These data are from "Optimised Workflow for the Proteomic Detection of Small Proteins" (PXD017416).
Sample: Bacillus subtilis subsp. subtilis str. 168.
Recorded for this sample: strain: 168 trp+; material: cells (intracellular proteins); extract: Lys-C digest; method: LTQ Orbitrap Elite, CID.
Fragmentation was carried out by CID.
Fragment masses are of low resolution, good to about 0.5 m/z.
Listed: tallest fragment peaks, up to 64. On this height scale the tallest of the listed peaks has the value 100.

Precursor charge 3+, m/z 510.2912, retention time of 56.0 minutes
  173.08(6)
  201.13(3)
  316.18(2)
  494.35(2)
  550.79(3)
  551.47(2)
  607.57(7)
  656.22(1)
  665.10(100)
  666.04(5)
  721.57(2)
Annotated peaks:
- 494.35: y8++
- 550.79: y9++
- 607.57: y10++
- 665.10: y11++
- 721.57: y12++
- 201.13: b2+
- 316.18: b3+
- 173.08: a2+
Best candidate: SLDLLEEAIERIK, probability 90%
Mods: none
Elemental formula: C67H117N17O23
Share of listed intensity explained: 94%
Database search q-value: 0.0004
Protein's organism: Bacillus subtilis
Specificity: one end was not made by the enzyme
Order taken from the database: E6-K13